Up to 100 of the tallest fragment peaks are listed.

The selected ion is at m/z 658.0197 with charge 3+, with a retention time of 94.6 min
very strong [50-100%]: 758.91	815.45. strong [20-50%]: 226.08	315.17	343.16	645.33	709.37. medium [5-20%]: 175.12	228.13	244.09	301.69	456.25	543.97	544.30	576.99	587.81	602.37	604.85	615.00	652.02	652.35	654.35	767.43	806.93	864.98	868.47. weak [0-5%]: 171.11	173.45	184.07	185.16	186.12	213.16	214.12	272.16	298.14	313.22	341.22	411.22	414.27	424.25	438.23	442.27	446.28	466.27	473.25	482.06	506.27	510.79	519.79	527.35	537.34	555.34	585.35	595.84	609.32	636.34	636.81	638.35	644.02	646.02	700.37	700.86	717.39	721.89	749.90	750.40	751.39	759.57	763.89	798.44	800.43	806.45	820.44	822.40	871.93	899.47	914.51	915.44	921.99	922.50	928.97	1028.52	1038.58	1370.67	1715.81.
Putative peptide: [Acetyl]-SNVIVKDNETLDSALRR
Confidence: near certain, 99%
Alternatives: none
Molecular formula: C82H142N26O30
Precursor error: -0.6 ppm
Share of listed intensity explained: 78%
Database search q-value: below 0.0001
Protein match: Small ribosomal subunit protein bS21 (rpsU, A0ABV1DB93)
Residues: 2-18
Organism: Enterocloster hominis
Measured neutral mass: 1971.037 Da
Residues the ladder does not order: N8-E9, T10-L11, S13-R16
Fragment annotation:
ion	m/z
y1	175.12
VI-CO internal	185.16
NV-CO internal	186.12
VI internal	213.16
NV internal	214.12
b2-H2O	226.08
b2	244.09
SAL internal	272.16
y5++	301.69
a3	315.17
b3	343.16
b4-H2O	438.23
b4	456.25
y8++	466.27
y14+++	543.97
y14+++ iso1	544.30
y15+++	576.99
y5-NH3	585.35
y10++	587.81
y5	602.37
y16+++	615.00
y11-NH3++	636.81
y11++	645.33
prec-H2O+++	652.02
prec-NH3+++	652.35
y6-NH3	700.37
y12-NH3++	700.86
y12++	709.37
y6	717.39
y13-H2O++	749.90
y13-NH3++	750.40
y13++	758.91
b7	798.44
y14-H2O++	806.45
y14-NH3++	806.93
y14++	815.45
y15++	864.98
b16++	899.47
y8-NH3	914.51
b12	1370.67

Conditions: Conditions of this sample: material: cell lysate; treatment: vehicle (DMSO); time: 4 h. Protein cleavage by trypsin. Analysis was carried out on Orbitrap Fusion.